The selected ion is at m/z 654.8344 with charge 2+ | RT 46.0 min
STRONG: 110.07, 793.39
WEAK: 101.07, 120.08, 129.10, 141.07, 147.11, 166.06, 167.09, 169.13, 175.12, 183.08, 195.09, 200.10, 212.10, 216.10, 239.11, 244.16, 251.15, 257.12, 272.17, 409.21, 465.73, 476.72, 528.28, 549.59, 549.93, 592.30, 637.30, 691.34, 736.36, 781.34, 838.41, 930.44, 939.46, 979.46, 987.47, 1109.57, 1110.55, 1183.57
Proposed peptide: AQGLTFYQQPR (0.99)
Calculated mass: 1307.6622 Da | Error: -6.1 ppm | Explained intensity: 27% | Protein match: Putative Glyoxalase (NITMOv2_4632, A0A0K2GJ78) | Residues: 85-95 | Taxon: Nitrospira moscoviensis | Observed mass: 1307.654 Da
Ion assignments: [(257.12, "b3"), (200.10, "b2"), (175.12, "y1"), (939.46, "y7"), (1109.57, "y9"), (183.08, "b2-NH3"), (272.17, "y2"), (838.41, "y6"), (120.08, "immonium F"), (239.11, "b3-H2O"), (101.07, "immonium Q"), (691.34, "y5"), (528.28, "y4")]

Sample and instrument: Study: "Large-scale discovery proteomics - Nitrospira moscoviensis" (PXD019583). Sample origin: Nitrospira moscoviensis. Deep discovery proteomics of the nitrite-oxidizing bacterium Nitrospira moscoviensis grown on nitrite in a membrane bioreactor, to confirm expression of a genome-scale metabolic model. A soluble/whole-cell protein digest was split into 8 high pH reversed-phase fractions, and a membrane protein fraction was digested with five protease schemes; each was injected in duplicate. Sample conditions: run type: fraction series; strain: M-1; genome: NZ_CP011801.1; material: cells; medium: NOB mineral salts medium with nitrite; setting: membrane bioreactor, steady state; extract: soluble protein fraction, high pH reversed-phase fractionated; fraction: high pH fraction 4. Digested with trypsin. Instrument: Q Exactive.